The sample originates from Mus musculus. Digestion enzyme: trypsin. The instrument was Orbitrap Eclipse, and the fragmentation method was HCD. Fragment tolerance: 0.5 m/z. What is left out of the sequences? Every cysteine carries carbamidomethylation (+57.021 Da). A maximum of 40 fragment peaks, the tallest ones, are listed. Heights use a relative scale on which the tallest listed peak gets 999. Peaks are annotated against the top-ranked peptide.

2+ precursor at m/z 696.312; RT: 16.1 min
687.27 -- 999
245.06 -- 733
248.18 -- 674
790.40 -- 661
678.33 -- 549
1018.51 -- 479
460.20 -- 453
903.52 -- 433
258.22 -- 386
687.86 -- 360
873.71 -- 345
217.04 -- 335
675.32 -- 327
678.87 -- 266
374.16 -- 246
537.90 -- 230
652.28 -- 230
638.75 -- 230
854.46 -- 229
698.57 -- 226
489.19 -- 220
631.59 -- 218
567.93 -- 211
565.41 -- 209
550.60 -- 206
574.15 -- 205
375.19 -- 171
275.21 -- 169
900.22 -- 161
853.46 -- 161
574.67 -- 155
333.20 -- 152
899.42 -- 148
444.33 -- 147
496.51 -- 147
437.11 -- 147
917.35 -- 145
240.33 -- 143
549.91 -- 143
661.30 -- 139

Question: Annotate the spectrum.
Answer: y2 +TK at 248.18, y4 +PD at 460.20, y6 +SK at 675.32, y7 +D at 790.40, y8 +L at 903.52, y9 +D at 1018.51, y11(2+) +EE at 638.75, b2 +DE at 245.06, b3 +E at 374.16, b4 +D at 489.19, y10-H2O(2+) at 565.41, a2 at 217.04, a5 or y10(2+) at 574.15, prec-H2O(2+) at 687.27

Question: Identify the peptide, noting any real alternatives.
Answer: DEEDLDSKPDTK
How sure: confident, 99%
Could also be: -

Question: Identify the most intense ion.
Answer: m/z 687.27 = prec-H2O(2+); the whole peptide after loss of water.

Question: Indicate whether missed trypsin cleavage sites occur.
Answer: None were missed.